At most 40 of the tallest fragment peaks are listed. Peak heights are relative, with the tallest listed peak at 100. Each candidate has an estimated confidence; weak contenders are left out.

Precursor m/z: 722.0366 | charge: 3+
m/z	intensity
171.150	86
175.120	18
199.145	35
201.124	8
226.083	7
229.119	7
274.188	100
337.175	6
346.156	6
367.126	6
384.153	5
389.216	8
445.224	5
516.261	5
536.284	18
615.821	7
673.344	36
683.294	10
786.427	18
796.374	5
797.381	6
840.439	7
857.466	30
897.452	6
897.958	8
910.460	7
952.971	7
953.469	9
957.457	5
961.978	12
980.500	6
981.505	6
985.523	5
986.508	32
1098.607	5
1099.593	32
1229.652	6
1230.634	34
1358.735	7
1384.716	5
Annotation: -
Candidates, best first: none found

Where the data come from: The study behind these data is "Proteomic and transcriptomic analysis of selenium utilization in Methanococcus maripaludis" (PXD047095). Material from Methanococcus maripaludis was analysed. Cell pellets lysed in urea/thiourea, reduced with DTT, alkylated with iodoacetamide, trypsin digested, ZipTip C18 desalted; nanoLC on Acclaim PepMap C18 with label-free DDA on a Q Exactive HF via NanoMate. The sample: strain: JJ (DSM 2067); genome: CP026606; material: cells; medium: McSe medium. Enzymatic digestion was performed using trypsin. MS/MS fragmentation: HCD.